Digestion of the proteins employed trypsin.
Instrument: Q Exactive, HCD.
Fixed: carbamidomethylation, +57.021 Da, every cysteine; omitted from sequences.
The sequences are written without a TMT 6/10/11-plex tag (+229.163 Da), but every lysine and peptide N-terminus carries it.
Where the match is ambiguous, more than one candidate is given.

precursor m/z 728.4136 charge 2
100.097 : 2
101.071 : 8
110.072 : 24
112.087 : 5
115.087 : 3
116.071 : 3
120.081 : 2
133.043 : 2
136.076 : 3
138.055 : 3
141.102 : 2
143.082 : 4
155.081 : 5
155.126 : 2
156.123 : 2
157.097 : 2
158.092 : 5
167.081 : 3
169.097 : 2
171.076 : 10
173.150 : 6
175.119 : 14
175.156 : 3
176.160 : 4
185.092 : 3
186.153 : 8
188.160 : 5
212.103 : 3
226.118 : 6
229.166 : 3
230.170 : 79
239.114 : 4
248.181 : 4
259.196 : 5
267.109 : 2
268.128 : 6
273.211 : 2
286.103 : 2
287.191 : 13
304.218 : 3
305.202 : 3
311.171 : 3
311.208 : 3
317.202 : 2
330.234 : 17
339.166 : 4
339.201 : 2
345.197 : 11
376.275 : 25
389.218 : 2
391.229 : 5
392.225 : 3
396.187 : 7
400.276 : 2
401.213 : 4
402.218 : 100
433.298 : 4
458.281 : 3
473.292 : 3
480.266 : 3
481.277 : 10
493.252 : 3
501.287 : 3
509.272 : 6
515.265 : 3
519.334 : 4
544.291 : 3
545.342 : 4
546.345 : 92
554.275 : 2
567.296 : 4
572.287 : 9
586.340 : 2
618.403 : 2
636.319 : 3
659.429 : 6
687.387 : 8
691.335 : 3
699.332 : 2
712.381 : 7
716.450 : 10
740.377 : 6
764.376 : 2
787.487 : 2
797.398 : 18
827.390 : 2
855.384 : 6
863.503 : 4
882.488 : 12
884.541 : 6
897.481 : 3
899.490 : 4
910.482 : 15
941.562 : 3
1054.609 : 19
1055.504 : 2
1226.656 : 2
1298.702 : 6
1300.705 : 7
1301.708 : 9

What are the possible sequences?
GDP(ox)GPAGLP(ox)GK
Reliability: high, 90%

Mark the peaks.
141.102 int. PA-CO, 143.082 int. P(ox)G-CO, 155.081 int. GP, 169.097 int. PA, 171.076 int. P(ox)G, 226.118 int. GPA, 230.170 tag ion, 259.196 a1, 268.128 int. P(ox)GP, 286.103 int. DP(ox)G, 287.191 b1, 339.166 int. P(ox)GPA, 339.201 int. PAGL, 376.275 y1, 396.187 int. P(ox)GPAG, 402.218 b2, 433.298 y2, 509.272 int. P(ox)GPAGL, 515.265 b3, 544.291 a4, 546.345 y3, 554.275 b4-H2O, 572.287 b4, 659.429 y4, 712.381 a6, 716.450 y5, 740.377 b6, 787.487 y6, 797.398 b7, 882.488 a8, 884.541 y7, 910.482 b8, 941.562 y8, 1054.609 y9

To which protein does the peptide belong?
Collagen alpha-1(V) chain (COL5A1, P20908), residues 1039 to 1049.

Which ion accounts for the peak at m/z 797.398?
m/z 797.398 = b7; the first 7 residues (GDPGPAG), charge 1+.